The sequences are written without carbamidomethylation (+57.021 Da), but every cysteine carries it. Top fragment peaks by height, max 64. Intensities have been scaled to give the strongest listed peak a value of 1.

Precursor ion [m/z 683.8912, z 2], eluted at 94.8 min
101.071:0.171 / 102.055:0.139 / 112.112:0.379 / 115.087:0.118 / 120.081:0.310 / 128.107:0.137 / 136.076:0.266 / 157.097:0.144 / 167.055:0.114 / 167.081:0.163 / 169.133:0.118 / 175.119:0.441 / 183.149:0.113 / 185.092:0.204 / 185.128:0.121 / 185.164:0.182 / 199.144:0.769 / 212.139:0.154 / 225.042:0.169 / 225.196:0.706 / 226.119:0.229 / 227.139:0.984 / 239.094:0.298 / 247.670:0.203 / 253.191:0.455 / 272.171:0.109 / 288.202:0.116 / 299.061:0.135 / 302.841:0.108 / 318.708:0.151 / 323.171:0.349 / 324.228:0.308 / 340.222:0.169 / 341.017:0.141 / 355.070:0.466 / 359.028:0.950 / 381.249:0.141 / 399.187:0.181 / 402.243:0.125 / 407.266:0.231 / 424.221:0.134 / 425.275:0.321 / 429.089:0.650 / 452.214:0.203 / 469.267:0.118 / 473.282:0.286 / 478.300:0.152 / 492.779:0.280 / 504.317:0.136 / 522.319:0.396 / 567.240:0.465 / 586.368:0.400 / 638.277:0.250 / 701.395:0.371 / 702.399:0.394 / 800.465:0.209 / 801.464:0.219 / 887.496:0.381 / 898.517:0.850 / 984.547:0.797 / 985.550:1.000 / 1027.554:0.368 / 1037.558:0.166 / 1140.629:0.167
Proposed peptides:
- (+26)-SLIEPVSMIVPR (confidence 80%)
- anything else (confidence 20%)
Assigned peaks: 175.12 y1; 272.17 y2; 702.40 y6; 801.46 y7; 898.52 y8; 1027.55 y9; 1140.63 y10; 227.14 b2; 340.22 b3; 469.27 b4; 199.14 a2; 102.06 E immonium

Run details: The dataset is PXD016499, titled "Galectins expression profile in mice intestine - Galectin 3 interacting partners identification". In terms of species, the sample is from Mus musculus. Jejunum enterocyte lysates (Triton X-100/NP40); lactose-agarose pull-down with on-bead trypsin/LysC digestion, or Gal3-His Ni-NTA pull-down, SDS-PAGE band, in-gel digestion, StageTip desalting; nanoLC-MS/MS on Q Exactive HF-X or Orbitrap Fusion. Recorded for this sample: strain: C57BL/6; material: jejunum enterocytes. Digestion was done with trypsin. Tandem mass spectra were obtained by HCD.